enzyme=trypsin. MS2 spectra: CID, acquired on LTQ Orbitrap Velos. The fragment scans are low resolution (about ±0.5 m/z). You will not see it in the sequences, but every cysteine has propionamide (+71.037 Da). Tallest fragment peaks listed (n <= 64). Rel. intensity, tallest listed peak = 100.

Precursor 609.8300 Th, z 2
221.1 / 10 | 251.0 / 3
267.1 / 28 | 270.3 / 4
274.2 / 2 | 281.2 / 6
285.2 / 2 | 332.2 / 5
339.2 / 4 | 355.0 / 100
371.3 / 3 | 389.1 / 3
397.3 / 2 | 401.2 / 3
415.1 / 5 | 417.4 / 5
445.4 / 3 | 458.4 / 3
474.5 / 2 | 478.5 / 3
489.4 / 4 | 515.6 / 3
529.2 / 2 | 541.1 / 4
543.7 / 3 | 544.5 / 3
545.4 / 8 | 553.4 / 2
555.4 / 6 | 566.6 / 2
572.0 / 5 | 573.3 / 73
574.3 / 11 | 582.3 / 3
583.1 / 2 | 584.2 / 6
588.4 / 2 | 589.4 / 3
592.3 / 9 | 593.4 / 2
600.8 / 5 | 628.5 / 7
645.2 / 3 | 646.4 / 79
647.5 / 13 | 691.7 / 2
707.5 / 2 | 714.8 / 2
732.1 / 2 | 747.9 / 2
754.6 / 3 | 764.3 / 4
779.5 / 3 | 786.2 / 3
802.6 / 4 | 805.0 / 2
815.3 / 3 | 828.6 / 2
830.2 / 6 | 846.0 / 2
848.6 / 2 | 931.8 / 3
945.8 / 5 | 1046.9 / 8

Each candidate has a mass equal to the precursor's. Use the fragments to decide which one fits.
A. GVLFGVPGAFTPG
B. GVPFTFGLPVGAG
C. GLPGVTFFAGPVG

Best fit: A

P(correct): 0.95
Interpreted peaks:
270.3	b3+
274.2	y3+
417.4	b4+
555.4	b6-H2O+
573.3	b6+
574.3	b6+ iso1
628.5	y7-H2O+
646.4	y7+
647.5	y7+ iso1
802.6	y9+
945.8	b10+